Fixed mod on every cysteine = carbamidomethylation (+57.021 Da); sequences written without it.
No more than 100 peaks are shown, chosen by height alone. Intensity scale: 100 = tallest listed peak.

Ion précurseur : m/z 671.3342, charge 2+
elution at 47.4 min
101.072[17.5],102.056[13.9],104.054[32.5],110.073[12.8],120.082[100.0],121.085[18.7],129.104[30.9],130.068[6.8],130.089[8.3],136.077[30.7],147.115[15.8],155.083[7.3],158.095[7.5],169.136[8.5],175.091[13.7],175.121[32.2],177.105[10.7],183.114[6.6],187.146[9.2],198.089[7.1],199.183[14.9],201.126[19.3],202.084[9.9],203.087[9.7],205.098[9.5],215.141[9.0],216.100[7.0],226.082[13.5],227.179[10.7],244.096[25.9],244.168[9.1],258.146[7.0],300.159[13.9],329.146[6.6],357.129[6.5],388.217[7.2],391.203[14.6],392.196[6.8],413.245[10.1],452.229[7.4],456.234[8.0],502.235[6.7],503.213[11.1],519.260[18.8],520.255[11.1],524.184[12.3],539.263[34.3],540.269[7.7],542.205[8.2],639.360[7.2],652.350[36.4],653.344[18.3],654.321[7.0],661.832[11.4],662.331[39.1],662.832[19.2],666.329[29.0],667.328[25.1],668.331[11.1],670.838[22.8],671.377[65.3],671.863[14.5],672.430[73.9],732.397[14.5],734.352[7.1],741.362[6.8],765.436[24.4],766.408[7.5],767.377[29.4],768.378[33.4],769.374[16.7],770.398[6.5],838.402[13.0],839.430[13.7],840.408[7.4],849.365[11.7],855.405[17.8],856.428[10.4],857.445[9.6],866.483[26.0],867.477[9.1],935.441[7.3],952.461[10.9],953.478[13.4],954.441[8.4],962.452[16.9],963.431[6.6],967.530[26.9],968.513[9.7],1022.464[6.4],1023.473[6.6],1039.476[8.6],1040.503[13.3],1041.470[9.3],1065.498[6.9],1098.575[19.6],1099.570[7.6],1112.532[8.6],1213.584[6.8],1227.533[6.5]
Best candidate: QDMTTLLSYNR (confidence 0.99)
Calculated mass: 1340.6395 Da
Error: +10.7 ppm
Matched intensity: 27%
Cleavages seen: 8 of 10
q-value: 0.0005
Protein: Aldo-keto reductase family 1 member B1 (AKR1B1, P15121)
Peak labels:
ion	m/z
a1	101.072
imm M	104.054
imm Y	136.077
y1-NH3	158.095
y1	175.121
a2	216.100
b2-H2O	226.082
b2	244.096
b3-H2O	357.129
y3	452.229
y4	539.263
y4 isotope	540.269
y5	652.350
prec-H2O++	662.331
prec-H2O++ isotope	662.832
y6	765.436
y7	866.483
y8	967.530
y9	1098.575
y9 isotope	1099.570

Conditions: Sample source (organism): Homo sapiens. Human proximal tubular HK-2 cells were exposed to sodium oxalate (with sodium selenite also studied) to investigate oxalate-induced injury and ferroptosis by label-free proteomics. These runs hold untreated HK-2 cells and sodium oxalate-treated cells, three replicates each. Recorded for this sample: strain: HK-2; material: cells. The protease here was trypsin. Recorded with HCD fragmentation (instrument: Q Exactive).